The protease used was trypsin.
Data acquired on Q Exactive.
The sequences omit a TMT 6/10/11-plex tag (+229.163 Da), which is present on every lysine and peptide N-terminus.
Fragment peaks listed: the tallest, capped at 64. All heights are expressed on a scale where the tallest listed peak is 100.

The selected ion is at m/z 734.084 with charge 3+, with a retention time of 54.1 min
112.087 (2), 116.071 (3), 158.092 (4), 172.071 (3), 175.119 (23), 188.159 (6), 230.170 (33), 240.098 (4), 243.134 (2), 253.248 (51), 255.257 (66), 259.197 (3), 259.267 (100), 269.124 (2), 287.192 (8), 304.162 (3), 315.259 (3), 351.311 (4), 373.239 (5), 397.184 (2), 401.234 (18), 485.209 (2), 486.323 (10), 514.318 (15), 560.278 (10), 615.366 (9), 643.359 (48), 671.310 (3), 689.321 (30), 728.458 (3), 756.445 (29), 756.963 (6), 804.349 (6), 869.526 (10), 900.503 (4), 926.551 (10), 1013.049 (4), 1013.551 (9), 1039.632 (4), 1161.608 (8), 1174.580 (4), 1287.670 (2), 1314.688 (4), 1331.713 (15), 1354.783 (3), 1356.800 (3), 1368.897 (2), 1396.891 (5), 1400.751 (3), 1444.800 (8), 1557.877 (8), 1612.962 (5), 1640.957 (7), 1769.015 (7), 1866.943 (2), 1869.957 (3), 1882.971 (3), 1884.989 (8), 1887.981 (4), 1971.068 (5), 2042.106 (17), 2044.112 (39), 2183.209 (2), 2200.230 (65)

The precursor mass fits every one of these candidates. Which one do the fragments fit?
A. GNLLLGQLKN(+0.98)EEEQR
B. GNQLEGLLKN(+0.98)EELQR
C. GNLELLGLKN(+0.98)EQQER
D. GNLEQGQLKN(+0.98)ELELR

Candidate C. b and y ions matched in the spectrum: 7 for A, 5 for B, 21 for C and 8 for D.

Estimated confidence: near certain, 99%
Assigned peaks: 112.087 (imm(R-NH3)); 158.092 (y1-NH3+); 175.119 (y1+); 230.170 (tag ion); 259.197 (a1+); 287.192 (b1+); 304.162 (y2+); 373.239 (a2+); 401.234 (b2+); 486.323 (a3+); 514.318 (b3+); 560.278 (y4+); 615.366 (a4+); 643.359 (b4+); 671.310 (y5-H2O+); 689.321 (y5+); 756.445 (b5+); 804.349 (y6+); 869.526 (b6+); 900.503 (y13++); 926.551 (b7+); 1039.632 (b8+); 1161.608 (y7+); 1314.688 (y9-NH3+); 1331.713 (y9+); 1368.897 (a9+); 1396.891 (b9+); 1444.800 (y10+); 1557.877 (y11+); 1612.962 (a11+); 1640.957 (b11+); 1769.015 (b12+); 2200.230 (parent+)